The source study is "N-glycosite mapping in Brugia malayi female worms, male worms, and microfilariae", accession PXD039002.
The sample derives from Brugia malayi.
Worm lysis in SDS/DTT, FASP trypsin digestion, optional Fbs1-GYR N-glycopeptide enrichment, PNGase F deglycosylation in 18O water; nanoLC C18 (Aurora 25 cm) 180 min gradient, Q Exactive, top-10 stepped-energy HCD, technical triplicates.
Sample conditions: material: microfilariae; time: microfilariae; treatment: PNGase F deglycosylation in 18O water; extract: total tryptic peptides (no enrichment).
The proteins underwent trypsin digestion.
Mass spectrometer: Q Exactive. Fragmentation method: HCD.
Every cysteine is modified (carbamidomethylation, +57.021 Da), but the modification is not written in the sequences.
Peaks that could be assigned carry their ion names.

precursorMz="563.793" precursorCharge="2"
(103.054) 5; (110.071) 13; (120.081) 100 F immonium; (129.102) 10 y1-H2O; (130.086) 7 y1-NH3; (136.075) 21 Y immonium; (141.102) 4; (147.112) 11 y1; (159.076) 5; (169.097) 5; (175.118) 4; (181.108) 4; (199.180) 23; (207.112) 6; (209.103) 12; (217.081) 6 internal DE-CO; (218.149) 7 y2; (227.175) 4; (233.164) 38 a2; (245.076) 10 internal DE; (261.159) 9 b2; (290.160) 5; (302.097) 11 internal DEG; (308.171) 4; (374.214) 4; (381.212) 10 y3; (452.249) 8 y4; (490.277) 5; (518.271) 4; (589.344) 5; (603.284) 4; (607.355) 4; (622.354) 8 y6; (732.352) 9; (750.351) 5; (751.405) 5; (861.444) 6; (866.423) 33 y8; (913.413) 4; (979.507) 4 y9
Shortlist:
* FLDEGIAYAK: 99%
Modified residues: none
Chemical formula: C53H79N11O16
Observed mass: 1125.571 Da
Residues the ladder does not order: D3-E4, G5-I6
Apparently also in the isolation window: HAVVTVPAYFNDAQR, 3+, precursor 563.29. Ions: 175.118 -> y1 | 209.103 -> b2 | 308.171 -> b3 | 374.214 -> y3 | 603.284 -> y5 | 607.355 -> b6 | 750.351 -> y6 | 913.413 -> y7